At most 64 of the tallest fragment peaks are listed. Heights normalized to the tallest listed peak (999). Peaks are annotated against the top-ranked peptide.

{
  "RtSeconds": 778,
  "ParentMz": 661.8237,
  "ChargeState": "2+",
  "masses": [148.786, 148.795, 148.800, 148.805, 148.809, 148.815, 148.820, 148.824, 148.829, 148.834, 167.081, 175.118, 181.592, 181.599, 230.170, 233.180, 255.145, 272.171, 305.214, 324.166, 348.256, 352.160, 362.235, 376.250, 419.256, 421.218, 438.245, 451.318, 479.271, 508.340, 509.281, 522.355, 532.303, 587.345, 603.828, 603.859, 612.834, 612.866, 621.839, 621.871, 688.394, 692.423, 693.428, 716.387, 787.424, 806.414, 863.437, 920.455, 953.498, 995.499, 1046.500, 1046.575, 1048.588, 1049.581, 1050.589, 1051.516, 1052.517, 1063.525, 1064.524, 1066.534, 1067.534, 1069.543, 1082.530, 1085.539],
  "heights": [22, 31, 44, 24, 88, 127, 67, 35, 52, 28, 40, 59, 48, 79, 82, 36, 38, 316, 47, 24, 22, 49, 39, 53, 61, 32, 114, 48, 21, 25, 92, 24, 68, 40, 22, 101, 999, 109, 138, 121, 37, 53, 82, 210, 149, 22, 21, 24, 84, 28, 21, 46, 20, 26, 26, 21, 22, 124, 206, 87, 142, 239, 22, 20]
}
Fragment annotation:
ion	m/z
y1	175.118
y2-NH3	255.145
y2	272.171
intact tag	305.214
b1	362.235
b2	419.256
y4-H3PO4	438.245
y5-H3PO4	509.281
b4	587.345
prec-H3PO4²⁺	612.834
a5	688.394
b5	716.387
b6	787.424
y8-H3PO4	806.414
y9-H3PO4	863.437
b8-H3PO4	953.498
Putative peptide: (tmtpro)-GGPAEAPS(ph)PR
Estimated probability: 0.99
Monoisotopic mass: 1321.6352 Da
Matched intensity: 45%
Bonds covered: 7 of 9
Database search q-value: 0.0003
Measured neutral mass: 1321.633 Da

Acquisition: The sample is from Mus musculus. Sample conditions: strain: Collaborative Cross strains (mixed in multiplex); material: heart; treatment: fasted 6 hours; extract: Fe-NTA phosphopeptide enrichment; multiplexed samples: male and female mice of 58 Collaborative Cross strains plus pooled reference. Digestion of the proteins employed trypsin. The fragmentation method was HCD.